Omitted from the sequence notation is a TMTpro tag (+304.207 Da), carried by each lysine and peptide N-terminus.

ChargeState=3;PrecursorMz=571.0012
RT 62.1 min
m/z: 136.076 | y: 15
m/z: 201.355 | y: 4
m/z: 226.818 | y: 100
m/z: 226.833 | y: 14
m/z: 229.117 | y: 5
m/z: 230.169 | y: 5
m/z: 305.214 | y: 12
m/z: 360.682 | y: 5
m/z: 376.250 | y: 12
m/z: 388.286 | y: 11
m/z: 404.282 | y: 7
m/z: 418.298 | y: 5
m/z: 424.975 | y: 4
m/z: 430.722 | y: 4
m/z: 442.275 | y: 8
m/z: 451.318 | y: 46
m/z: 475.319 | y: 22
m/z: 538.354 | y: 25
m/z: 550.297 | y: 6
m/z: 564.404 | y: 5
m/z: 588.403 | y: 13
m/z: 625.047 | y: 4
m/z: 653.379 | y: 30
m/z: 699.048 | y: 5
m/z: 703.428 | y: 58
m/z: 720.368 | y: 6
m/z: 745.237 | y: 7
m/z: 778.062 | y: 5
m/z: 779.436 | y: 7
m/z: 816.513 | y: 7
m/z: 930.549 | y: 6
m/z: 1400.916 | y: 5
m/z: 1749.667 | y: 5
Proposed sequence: AVIDIGGQDSK
Match probability: 0.99
Mods: only the fixed ones | Elemental formula: C62[13C]14H129N15[15N]4O24 | Calculated monoisotopic mass: 1709.9809 Da | Precursor neutral mass: 1709.982 Da
Labelled peaks:
- internal ID, 229.117
- tag ion, 305.214
- b1, 376.250
- y1, 451.318
- b2, 475.319
- y2, 538.354
- b3, 588.403
- y3, 653.379
- b4, 703.428
- b5, 816.513
- b7, 930.549

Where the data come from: Peptides were generated by digestion with trypsin. The measurements were made on Orbitrap Fusion Lumos.